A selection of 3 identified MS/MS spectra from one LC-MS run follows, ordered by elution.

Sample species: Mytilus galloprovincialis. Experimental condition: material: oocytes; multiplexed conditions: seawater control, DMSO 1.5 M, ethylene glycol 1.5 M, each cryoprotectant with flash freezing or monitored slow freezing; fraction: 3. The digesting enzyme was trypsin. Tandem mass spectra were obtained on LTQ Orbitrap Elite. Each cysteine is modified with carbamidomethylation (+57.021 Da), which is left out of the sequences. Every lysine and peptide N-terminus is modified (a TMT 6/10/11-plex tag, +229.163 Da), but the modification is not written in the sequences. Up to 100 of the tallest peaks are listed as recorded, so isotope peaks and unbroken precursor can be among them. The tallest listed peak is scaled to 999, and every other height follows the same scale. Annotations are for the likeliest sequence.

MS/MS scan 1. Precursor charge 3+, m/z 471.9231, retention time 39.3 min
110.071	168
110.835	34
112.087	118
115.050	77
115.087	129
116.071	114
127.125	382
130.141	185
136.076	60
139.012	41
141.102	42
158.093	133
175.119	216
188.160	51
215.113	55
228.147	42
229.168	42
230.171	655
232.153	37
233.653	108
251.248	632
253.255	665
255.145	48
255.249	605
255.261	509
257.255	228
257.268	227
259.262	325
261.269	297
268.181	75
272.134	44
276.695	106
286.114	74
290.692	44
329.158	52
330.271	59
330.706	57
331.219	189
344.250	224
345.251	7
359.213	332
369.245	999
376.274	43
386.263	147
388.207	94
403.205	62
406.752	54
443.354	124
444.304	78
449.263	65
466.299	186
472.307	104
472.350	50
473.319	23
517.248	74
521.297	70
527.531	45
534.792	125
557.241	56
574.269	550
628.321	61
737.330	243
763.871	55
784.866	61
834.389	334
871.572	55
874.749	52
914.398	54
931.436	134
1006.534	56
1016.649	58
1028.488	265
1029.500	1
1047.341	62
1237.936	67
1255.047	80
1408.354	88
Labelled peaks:
Imm-R-NH3 112.087
reporter 127.125
reporter 130.141
Imm-Y 136.076
y1-NH3 158.093
y1 175.119
y2-NH3 215.113
cleaved tag 230.171
b2-NH3++ 233.653
y3-NH3 272.134
b3++ 290.692
y4-NH3 329.158
b4-NH3++ 330.706
y5 403.205
b6++ 449.263
b2-NH3 466.299
y7 517.248
b9++ 534.792
y8-NH3 557.241
y8 574.269
y9 737.330
y10 834.389
y11 931.436
y12 1028.488
y12 13C 1029.500
Putative IDs: {"RPPPYGGGGGGGR": "99%"}
Source protein: RNA-binding protein 4 (MGAL_10B084481, A0A8B6FIE8) | Location: 120-132

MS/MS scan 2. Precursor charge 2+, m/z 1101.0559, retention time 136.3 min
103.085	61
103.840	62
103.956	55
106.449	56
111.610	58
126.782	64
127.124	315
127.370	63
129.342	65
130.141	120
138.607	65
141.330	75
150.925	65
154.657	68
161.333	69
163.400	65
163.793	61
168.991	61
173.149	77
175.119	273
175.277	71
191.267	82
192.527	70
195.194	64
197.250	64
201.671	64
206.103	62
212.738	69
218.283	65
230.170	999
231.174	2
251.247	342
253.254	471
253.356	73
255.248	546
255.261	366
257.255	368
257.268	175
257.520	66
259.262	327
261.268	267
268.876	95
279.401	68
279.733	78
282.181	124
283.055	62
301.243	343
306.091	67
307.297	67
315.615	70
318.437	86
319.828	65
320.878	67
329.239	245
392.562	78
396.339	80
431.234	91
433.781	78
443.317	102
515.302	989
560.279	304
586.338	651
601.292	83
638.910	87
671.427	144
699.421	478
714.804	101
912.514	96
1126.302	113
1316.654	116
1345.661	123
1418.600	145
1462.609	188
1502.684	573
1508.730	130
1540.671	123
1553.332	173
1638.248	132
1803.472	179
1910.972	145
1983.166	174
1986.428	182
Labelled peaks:
reporter 127.124
reporter 130.141
y1 175.119
cleaved tag 230.170
cleaved tag 13C 231.174
int ALP 282.181
a1 301.243
b1 329.239
y4 431.234
b3 515.302
y5 560.279
b4 586.338
a5 671.427
b5 699.421
y14 1502.684
Putative IDs: {"VADALPLAASMQEDEQAGR": "90%"}
Source protein: Vesicle-trafficking protein SEC22b (MGAL_10B072626, A0A8B6CZA2) | Location: 10-28

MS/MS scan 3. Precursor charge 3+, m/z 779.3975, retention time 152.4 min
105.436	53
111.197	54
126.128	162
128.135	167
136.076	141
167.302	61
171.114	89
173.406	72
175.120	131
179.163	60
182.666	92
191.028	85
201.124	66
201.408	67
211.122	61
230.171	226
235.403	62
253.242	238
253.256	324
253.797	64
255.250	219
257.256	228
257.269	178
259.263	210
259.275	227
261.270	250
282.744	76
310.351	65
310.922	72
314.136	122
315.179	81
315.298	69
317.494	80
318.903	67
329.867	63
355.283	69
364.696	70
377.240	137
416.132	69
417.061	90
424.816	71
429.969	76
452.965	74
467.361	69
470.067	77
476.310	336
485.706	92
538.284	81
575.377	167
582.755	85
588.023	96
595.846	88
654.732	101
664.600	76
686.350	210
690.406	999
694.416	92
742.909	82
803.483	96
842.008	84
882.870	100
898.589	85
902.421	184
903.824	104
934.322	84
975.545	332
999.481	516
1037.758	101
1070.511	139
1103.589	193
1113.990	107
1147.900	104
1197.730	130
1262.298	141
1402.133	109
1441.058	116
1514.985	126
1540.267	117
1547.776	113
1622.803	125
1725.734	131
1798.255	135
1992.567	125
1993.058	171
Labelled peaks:
reporter 126.128
reporter 128.135
y1 175.120
cleaved tag 230.171
int PTD 314.136
y3-CH4SO 315.179
b1 377.240
b2 476.310
b3 575.377
y6-CH4SO 686.350
b4 690.406
b5 803.483
y8-CH4SO 902.421
b7 975.545
y9-CH4SO 999.481
y10-CH4SO 1070.511
b8 1103.589
Putative IDs: {"FVVDLGDQVAPTDIEEGM[Oxidation]R": "90%"}
Source protein: 26S proteasome regulatory subunit 7 (MGAL_10B022921, A0A8B6D816) | Location: 123-141